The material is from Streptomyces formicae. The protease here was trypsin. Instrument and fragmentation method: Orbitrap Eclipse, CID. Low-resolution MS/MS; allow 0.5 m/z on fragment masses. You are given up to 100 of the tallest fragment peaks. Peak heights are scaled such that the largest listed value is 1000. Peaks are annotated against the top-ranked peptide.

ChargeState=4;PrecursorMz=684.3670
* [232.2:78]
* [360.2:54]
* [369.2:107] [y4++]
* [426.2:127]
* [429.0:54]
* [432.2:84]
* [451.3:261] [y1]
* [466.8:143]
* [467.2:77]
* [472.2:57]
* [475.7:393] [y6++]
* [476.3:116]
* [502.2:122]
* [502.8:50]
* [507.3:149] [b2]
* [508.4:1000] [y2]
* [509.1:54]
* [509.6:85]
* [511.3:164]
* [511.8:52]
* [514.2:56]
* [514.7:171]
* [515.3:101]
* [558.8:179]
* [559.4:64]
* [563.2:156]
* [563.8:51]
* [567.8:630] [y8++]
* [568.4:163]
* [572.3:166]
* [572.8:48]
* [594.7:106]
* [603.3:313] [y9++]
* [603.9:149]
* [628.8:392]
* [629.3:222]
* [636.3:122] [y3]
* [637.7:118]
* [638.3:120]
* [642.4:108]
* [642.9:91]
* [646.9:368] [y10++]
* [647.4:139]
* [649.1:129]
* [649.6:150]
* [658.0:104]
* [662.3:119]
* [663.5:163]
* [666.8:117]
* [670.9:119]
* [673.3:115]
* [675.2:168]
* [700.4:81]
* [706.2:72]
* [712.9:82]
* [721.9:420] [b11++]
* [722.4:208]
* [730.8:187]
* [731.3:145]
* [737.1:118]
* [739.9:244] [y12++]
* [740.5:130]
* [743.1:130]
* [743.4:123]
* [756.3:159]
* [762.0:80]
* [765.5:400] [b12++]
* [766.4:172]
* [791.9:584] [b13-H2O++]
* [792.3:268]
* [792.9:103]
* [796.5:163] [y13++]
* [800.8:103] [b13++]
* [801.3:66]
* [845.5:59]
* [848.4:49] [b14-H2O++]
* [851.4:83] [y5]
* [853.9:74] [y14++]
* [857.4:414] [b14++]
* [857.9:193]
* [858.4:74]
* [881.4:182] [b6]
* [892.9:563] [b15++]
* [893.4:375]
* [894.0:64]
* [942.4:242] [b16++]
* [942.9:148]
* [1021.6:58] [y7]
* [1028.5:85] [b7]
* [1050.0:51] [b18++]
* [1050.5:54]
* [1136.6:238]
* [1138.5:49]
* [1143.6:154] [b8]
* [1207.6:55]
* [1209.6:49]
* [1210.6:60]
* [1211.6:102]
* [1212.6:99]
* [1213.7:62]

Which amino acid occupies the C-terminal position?
K, lysine.

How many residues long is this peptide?
It has 21 residues.

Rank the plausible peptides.
(tmtpro)-TTTGTDFDLDASAIAVNTQGK(tmtpro)
Assignment confidence: 99%

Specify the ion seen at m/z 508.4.
You are looking at y2 at m/z 508.4, which corresponds to the last 2 residues (GK), charge 1+.